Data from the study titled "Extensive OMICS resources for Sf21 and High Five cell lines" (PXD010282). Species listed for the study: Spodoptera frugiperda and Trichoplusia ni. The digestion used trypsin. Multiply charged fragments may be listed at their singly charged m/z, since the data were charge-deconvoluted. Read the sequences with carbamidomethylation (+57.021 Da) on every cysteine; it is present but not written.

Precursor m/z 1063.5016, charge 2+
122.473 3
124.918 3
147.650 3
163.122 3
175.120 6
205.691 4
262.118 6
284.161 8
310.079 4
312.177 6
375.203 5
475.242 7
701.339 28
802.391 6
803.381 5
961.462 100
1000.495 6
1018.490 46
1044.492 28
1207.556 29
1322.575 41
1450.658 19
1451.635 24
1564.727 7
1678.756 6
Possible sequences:
1. STLFNLQDYGNATPEYHR	0.99
Chemical formula: C94H136N26O31
Monoisotopic mass: 2124.9865 Da
Explained intensity: 47%
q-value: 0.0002
Residues the ladder does not order: S1-L6, G10-A12, P14-E15
Assigned peaks: y1+ at 175.12 | int FN at 262.12 | b3-H2O+ at 284.16 | y2+ at 312.18 | int LFN at 375.20 | y3+ at 475.24 | y5+ at 701.34 | y6+ at 802.39 | y9+ at 1044.49 | y10+ at 1207.56 | y11+ at 1322.58 | y12+ at 1450.66